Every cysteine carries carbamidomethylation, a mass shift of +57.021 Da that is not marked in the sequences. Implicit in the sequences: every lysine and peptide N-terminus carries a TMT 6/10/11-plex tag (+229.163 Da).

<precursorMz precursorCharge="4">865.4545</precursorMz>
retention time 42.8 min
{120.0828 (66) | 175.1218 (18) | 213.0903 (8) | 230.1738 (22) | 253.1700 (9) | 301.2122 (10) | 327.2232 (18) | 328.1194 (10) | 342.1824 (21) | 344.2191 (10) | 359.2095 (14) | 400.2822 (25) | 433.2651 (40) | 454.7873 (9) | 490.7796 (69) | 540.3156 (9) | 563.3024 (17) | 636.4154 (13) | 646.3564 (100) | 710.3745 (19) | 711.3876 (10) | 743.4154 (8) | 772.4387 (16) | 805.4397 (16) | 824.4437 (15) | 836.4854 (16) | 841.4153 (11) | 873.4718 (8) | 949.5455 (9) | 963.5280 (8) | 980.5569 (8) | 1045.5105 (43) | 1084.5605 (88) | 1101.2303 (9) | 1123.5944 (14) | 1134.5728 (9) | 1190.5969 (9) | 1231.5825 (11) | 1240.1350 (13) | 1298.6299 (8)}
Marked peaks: y_1 (175.1218) | y_3 (359.2095) | y_5 (563.3024) | y_6 (710.3745) | y_7 (841.4153) | y_9 (1045.5105) | y_11 (1231.5825) | y_19++ (1084.5605) | y_21++ (1190.5969) | y_22++ (1240.1350) | b_1 (301.2122) | b_2 (400.2822) | b_4++ (327.2232) | b_6++ (433.2651) | b_7 (980.5569) | b_7++ (490.7796) | b_8++ (540.3156) | b_10++ (646.3564) | b_18+++ (743.4154) | b_20+++ (805.4397) | b_21+++ (824.4437) | b_22+++ (873.4718) | y_3-NH3 (342.1824) | b_4-NH3 (636.4154) | b_7-NH3 (963.5280) | b_12-NH3++ (772.4387) | PD internal (213.0903) | PDD internal (328.1194) | imm. F (120.0828) | intact tag (230.1738) | y_6 M+1 (711.3876)
Interpretation: AVPRPDDVPDIRPEQLAEADGFMFGFPSR 0.99
Intensity explained: 89%; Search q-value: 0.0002; Protein match: Probable NAD(P)H dehydrogenase (quinone) FQR1-like 3 (At5g58800, Q9LUX9); Residues: 55-83; Organism: Arabidopsis thaliana; Measured neutral mass: 3457.789 Da; Residues the ladder does not order: P3-R4, P5-D6, P9-D10, I11-E18, A19-D20, G25-F26, P27-S28

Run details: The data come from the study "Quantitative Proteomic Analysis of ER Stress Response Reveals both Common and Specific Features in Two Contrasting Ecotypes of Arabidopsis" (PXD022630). Sample from Arabidopsis thaliana. Protease: trypsin. Note that the data were acquired on Q Exactive with HCD fragmentation.